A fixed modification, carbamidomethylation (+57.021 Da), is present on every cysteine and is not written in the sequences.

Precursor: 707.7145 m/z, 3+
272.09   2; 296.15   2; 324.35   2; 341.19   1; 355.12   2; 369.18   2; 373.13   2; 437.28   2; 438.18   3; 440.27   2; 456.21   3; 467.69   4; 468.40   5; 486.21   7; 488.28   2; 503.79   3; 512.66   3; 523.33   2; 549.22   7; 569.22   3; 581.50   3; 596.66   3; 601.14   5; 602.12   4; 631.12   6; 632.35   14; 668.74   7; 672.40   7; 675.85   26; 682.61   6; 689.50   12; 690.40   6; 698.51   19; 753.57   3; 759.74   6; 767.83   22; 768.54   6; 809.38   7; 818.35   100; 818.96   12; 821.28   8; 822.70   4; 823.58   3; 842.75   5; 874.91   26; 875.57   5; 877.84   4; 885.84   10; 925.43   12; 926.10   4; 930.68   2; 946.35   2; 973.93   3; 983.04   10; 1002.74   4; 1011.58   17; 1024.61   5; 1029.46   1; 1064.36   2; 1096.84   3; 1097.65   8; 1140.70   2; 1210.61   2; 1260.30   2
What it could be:
* VGDTITLASR(+10.01)PASEPLQGYK(+8.01) (confidence 99%)
Mods: a heavy SILAC label on R10 and a heavy SILAC label on K20 | Chemical formula: C80[13C]12H151N19[15N]6O31 | Theoretical neutral mass: 2120.1233 Da | Precursor error: -0.7 ppm | Bond coverage: 9 of 19 | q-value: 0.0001 | Source protein: Elongation factor 4 (lepA, A6QHC7) | Position in protein: 279-298 | Protein's organism: Staphylococcus aureus | Order not shown by the fragments: L7-A8, P11-K20
Matched peaks:
272.09   2 "b3"; 296.15   2 "?"; 324.35   2 "?"; 341.19   1 "?"; 355.12   2 "b4-18"; 369.18   2 "?"; 373.13   2 "b4"; 437.28   2 "?"; 438.18   3 "?"; 440.27   2 "?"; 456.21   3 "?"; 467.69   4 "?"; 468.40   5 "?"; 486.21   7 "?"; 488.28   2 "?"; 503.79   3 "?"; 512.66   3 "?"; 523.33   2 "?"; 549.22   7 "y10^2"; 569.22   3 "b6-18"; 581.50   3 "?"; 596.66   3 "?"; 601.14   5 "?"; 602.12   4 "?"; 631.12   6 "?"; 632.35   14 "y11^2"; 668.74   7 "?"; 672.40   7 "?"; 675.85   26 "y12^2"; 682.61   6 "?"; 689.50   12 "?"; 690.40   6 "?"; 698.51   19 "?"; 753.57   3 "?"; 759.74   6 "?"; 767.83   22 "y14^2"; 768.54   6 "?"; 809.38   7 "?"; 818.35   100 "y15^2"; 818.96   12 "?"; 821.28   8 "?"; 822.70   4 "?"; 823.58   3 "?"; 842.75   5 "?"; 874.91   26 "y16^2"; 875.57   5 "?"; 877.84   4 "?"; 885.84   10 "?"; 925.43   12 "y17^2"; 926.10   4 "?"; 930.68   2 "?"; 946.35   2 "?"; 973.93   3 "?"; 983.04   10 "y18^2"; 1002.74   4 "?"; 1011.58   17 "y19^2"; 1024.61   5 "b10"; 1029.46   1 "?"; 1064.36   2 "?"; 1096.84   3 "?"; 1097.65   8 "y10"; 1140.70   2 "?"; 1210.61   2 "?"; 1260.30   2 "?"

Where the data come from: The biological source of the sample is Staphylococcus aureus subsp. aureus str. Newman. Experimental condition: strain: Newman; material: cells; medium: chemically defined medium without methionine; treatment: methionine addition after methionine deprivation; dose: 10 mM methionine. Protease used: trypsin. Fragment tolerance: 0.5 m/z.